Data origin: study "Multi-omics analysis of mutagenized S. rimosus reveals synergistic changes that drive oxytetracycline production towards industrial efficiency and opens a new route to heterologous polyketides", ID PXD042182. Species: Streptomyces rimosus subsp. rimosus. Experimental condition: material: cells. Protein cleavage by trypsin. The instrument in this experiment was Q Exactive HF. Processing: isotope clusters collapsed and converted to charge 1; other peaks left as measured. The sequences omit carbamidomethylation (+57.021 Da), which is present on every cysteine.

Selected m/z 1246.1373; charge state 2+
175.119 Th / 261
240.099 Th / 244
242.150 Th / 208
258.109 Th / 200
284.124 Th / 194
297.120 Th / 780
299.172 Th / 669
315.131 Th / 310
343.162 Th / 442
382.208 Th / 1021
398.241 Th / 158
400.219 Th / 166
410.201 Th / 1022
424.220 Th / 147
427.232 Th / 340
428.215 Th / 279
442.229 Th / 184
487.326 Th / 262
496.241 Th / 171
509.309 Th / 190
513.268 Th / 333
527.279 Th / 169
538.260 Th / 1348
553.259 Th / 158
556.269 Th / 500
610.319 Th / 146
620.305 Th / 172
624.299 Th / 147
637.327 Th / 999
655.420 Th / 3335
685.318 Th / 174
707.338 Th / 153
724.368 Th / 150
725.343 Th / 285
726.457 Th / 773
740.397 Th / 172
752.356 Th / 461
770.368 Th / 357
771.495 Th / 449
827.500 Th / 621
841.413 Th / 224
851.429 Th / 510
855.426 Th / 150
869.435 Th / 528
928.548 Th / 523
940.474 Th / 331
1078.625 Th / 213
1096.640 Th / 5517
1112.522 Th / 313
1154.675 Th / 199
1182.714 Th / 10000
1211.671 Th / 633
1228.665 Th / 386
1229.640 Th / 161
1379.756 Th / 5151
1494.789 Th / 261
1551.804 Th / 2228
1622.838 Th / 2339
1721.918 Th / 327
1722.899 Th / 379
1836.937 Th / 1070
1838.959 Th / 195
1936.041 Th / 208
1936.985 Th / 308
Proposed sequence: EQGLQVDVAGDPADPATTAPAGALVK
Probability: 99%
Chemical formula: C107H175N29O39 | Matched intensity: 68% | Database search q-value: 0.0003 | From protein: Methionine import ATP-binding protein MetN (metN, A0ABY3ZA22) | Measured neutral mass: 2490.260 Da | Residues whose order the peaks leave open: E1-Q2, P12-A13, P15-A16, P20-A21, G22-K26
Interpreted peaks: 240.099 is b2-18, 242.150 is internal LQ, 258.109 is b2, 284.124 is internal DPA, 297.120 is b3-18, 299.172 is internal QGL, 315.131 is b3, 343.162 is internal QVD, 398.241 is internal GLQV, 400.219 is a4, 410.201 is b4-18, 427.232 is internal QGLQ, 428.215 is b4, 442.229 is internal QVDV, 487.326 is y5, 509.309 is internal PAGALV, 538.260 is b5-18, 553.259 is internal PADPAT, 556.269 is b5, 637.327 is b6-18, 655.420 is y7, 726.457 is y8, 752.356 is b7-18, 770.368 is b7, 827.500 is y9, 851.429 is b8-18, 869.435 is b8, 928.548 is y10, 940.474 is b9, 1078.625 is y12-18, 1096.640 is y12, 1112.522 is b11, 1211.671 is y13, 1379.756 is y15, 1494.789 is y16, 1551.804 is y17, 1622.838 is y18, 1721.918 is y19, 1836.937 is y20